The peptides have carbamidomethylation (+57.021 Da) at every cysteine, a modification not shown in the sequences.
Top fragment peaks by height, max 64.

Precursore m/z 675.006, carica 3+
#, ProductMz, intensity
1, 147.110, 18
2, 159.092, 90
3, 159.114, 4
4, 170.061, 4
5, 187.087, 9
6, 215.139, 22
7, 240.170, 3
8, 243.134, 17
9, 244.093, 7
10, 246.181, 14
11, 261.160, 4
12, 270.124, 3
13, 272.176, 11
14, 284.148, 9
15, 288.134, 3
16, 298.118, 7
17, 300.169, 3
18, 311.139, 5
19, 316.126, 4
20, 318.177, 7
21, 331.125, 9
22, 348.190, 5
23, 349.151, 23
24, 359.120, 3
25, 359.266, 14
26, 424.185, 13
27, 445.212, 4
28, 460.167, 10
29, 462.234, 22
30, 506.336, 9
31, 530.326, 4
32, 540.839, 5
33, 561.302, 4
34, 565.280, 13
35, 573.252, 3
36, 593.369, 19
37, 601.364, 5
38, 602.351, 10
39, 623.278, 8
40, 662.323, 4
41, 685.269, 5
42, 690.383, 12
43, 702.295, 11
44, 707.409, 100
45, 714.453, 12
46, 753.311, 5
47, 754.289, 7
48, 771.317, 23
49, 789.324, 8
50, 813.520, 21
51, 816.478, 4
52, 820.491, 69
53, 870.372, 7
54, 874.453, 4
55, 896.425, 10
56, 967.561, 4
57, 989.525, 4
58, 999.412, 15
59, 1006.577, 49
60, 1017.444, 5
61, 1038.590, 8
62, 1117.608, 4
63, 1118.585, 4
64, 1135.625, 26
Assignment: LETDNESVEWINSFLVK
Confidence in the match: 99%
Modifications: none; Matched intensity: 76%; Bond coverage: 13 of 16; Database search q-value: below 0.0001; Protein match: Tricalbin (SMACR_02980, A0A8S8ZX74); Observed mass: 2021.996 Da; Residues the ladder does not order: L1-E2, T3-N5
Fragment annotation: 147.11 y1+, 159.09 Imm-W, 215.14 a2+, 243.13 b2+, 244.09 NE internal, 246.18 y2+, 261.16 FL internal, 272.18 WI-CO internal, 300.17 WI internal, 331.13 TDN internal, 348.19 SFL internal, 349.15 NSF internal, 359.12 DNE internal, 359.27 y3+, 460.17 ETDN internal, 462.23 INSF internal, 506.34 y4+, 573.25 b5+, 593.37 y5+, 685.27 b6-NH3+, 690.38 y6-NH3+, 702.30 b6+, 707.41 y6+, 771.32 b7-H2O+, 789.32 b7+, 820.49 y7+, 870.37 b8-H2O+, 999.41 b9-H2O+, 1006.58 y8+, 1017.44 b9+, 1117.61 y9-H2O+, 1118.59 y9-NH3+, 1135.63 y9+

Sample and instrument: The material is from Sordaria macrospora. Digestion enzyme: trypsin.